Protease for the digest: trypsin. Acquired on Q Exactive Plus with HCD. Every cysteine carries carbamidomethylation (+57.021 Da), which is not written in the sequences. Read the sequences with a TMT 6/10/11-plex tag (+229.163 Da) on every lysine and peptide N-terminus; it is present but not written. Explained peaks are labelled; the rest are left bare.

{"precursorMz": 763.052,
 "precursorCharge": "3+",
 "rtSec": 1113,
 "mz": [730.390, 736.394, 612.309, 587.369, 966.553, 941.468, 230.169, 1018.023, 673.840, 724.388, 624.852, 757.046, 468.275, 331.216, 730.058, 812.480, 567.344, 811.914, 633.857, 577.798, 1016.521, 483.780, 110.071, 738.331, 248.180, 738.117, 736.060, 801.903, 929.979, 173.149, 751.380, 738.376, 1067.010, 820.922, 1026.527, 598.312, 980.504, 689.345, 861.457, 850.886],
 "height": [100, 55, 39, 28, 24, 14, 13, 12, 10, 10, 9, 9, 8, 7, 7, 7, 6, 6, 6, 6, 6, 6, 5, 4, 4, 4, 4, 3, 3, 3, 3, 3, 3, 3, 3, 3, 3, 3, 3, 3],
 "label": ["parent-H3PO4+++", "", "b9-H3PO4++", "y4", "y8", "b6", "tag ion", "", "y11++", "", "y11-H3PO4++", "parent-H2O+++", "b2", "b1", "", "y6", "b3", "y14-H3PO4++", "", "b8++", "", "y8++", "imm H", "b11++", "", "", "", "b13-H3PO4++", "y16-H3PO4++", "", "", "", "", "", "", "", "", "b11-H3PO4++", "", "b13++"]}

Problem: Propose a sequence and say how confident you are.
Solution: THVMQDGRS[Phospho]PGPQPGGK
Confidence: 0.99

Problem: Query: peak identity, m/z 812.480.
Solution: The identity of the m/z 812.480 peak is y6: the last 6 residues (PQPGGK), charge 1+.